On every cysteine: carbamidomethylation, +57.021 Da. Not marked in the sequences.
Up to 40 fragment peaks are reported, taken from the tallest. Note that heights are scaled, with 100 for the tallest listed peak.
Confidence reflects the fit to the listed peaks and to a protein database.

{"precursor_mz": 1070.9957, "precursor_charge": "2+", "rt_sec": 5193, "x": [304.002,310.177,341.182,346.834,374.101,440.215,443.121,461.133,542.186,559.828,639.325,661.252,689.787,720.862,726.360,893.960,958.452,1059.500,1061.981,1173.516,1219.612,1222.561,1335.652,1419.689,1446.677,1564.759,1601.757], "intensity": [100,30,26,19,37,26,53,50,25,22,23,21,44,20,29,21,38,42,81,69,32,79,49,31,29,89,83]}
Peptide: QM[Oxidation]DSVTQLYTMTSSLEYK
Chance of being right: 90%
Mods: oxidation on M2
Molecular formula: C91H145N21O34S2
Precursor mass error: +3.0 ppm
Intensity explained: 51%
Backbone bonds with an ion: 8 of 17
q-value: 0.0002
Species: Bos taurus
Peak annotations: 310.18 -> y2 +YK; 639.33 -> y5 +SLE; 726.36 -> y6 +S; 958.45 -> y8 +MT; 1059.50 -> y9 +T; 1222.56 -> y10 +Y; 1335.65 -> y11 +L; 1564.76 -> y13 +TQ; 1446.68 -> y12-NH3; 374.10 -> b3-NH3; 461.13 -> b4-NH3; 661.25 -> b6-NH3; 1061.98 -> parent-H2O++

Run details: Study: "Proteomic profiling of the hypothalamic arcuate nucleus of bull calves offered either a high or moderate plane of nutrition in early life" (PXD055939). The sample was sourced from Bos taurus. Recorded for this sample: material: hypothalamic arcuate nucleus. The enzyme used for digestion was trypsin. Note that the data were acquired on Q Exactive HF with HCD fragmentation.